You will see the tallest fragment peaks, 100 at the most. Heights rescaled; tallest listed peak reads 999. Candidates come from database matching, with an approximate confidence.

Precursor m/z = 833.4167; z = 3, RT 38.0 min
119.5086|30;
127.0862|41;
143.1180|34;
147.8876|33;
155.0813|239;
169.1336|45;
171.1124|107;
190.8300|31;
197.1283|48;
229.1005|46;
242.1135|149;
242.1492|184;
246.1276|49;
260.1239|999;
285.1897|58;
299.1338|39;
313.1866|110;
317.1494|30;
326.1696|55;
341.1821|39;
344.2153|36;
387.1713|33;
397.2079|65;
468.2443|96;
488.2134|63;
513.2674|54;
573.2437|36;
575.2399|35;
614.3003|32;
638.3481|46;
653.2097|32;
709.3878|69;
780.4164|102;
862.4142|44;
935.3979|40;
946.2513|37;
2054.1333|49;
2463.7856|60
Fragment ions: {"260.1239": "y3", "155.0813": "int(PG)", "242.1492": "b3", "242.1135": "y3-H2O", "313.1866": "b4", "171.1124": "b2", "780.4164": "b9", "468.2443": "int(PVEAA)", "709.3878": "b8", "397.2079": "int(APVE)", "488.2134": "y5", "285.1897": "a4", "326.1696": "int(PVE)", "513.2674": "int(PAATAT)", "197.1283": "int(PV)", "638.3481": "b7", "229.1005": "int(PM)", "169.1336": "int(PV-CO)", "127.0862": "int(PG-CO)", "341.1821": "int(PAAT)", "575.2399": "y6", "143.1180": "a2"}
ID: VAAAPVEAAPAATATTGGTTITSPMPGS [very likely]
Modified residues: none; Explained intensity: 81%; Cleavages seen: 9 of 27; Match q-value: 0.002; Observed mass: 2497.228 Da; Specificity: one end was not made by the enzyme

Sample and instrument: Digestion enzyme: trypsin. How were the spectra acquired? On Q Exactive HF, using HCD.